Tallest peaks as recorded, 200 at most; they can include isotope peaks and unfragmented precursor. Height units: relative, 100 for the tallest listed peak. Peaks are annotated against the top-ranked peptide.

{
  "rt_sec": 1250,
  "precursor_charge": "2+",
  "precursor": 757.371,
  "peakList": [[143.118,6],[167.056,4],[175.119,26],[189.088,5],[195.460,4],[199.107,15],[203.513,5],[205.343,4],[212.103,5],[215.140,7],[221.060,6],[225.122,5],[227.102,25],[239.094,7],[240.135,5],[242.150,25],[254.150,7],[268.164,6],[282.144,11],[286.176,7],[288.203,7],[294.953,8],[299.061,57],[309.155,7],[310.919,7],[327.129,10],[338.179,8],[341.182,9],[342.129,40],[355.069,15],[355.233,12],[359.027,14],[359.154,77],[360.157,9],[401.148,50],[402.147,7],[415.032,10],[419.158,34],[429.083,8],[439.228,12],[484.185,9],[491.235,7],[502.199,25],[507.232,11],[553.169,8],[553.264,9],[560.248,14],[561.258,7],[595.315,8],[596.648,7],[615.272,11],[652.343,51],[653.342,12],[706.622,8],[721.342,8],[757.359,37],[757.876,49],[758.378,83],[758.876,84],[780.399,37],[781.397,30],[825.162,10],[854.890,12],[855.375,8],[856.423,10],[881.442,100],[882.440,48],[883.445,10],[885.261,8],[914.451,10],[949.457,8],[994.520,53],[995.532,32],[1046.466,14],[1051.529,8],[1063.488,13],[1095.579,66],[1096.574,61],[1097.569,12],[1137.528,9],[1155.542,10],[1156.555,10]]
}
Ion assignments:
175.119 → y1 +R
338.179 → y2 +Y
439.228 → y3 +T
595.315 → y5 +GV
652.343 → y6 +G
780.399 → y7 +Q
881.442 → y8 +T
994.520 → y9 +L
1095.579 → y10 +T
502.199 → b4-H2O
653.342 → y6+i
781.397 → y7+i
882.440 → y8+i
883.445 → y8+2i
995.532 → y9+i
1096.574 → y10+i
1097.569 → y10+2i
ID: (+43.01)-C(+57.02)SKTLTQGGVTYR
ID confidence: 0.98
Formula: C62H104N20O22S | Calculated mass: 1512.7355 Da | Intensity explained: 37% | Species: Homo sapiens | Observed mass: 1512.727 Da | Residues whose order the peaks leave open: C1-K3, G9-V10

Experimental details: Species: Homo sapiens. Protein amino groups acetylated, ubiquitin removed by USP2 catalytic core, freed lysine amines chemically tagged; ubiquitinated peptides isolated by COFRADIC fractionation; LC-MS/MS on Q Exactive. Sample conditions: run type: fraction series; strain: Jurkat; material: cell lysate; extract: ubiquitinated peptides (COFRADIC enrichment); method: Q Exactive. Digest: trypsin. MS/MS fragmentation: HCD.